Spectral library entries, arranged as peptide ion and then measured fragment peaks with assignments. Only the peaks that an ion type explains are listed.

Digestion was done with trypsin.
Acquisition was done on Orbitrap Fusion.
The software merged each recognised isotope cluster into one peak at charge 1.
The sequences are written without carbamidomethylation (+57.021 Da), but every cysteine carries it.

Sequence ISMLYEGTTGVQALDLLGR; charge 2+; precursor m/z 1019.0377
104.053 45 M immonium
136.076 30 Y immonium
201.121 22 b2
232.140 35 y2
314.154 100 b3-H2O
332.162 63 b3
458.306 28 y4
885.512 21 y8
1041.597 58 y10
1142.656 54 y11
1300.715 88 y13
1429.747 63 y14
1592.803 45 y15
P(correct): 99%

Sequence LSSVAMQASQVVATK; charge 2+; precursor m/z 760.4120
101.071 26 Q immonium
129.102 41 y1-H2O
130.086 17 y1-NH3
147.113 47 y1
173.129 14 a2
183.113 18 b2-H2O
201.123 30 b2
248.160 21 y2
258.145 22 internal-SVA
270.144 74 b3-H2O
319.197 48 y3
345.175 20 internal-SSVA
369.213 38 b4-H2O
418.265 26 y4
732.423 30 y7
803.460 44 y8
914.495 13 y9-NH3
931.517 55 y9
1062.563 57 y10
1133.593 100 y11
P(correct): 99%